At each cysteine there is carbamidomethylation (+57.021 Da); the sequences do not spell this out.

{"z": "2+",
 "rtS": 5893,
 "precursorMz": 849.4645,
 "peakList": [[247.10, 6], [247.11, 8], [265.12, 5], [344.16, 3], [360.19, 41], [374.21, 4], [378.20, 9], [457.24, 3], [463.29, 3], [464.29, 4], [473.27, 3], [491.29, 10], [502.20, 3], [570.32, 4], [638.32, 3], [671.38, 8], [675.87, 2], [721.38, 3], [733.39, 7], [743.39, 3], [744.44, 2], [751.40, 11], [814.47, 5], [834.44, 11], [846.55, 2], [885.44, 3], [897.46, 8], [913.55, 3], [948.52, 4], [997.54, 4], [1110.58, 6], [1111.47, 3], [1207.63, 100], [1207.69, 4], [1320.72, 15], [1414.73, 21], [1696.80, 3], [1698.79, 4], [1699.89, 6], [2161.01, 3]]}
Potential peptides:
  YTLLPYLYTLFYK, 0.99
Formula: C88H124N14O20
Theoretical neutral mass: 1696.9116 Da
Explained intensity: 71%
Bonds covered: 9 of 12
Observed mass: 1696.914 Da
Peak annotations: y3 at 457.24; y4 at 570.32; y5 at 671.38; y6 at 834.44; y8 at 1110.58; y9 at 1207.63; y10 at 1320.72; b2 at 265.12; b3 at 378.20; b4 at 491.29; b6 at 751.40; b2-H2O at 247.11; b3-H2O at 360.19; b4-H2O at 473.27; b6-H2O at 733.39; internal LPY at 374.21; internal PYLYT at 638.32

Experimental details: The proteins underwent trypsin digestion. Acquired on timsTOF Pro.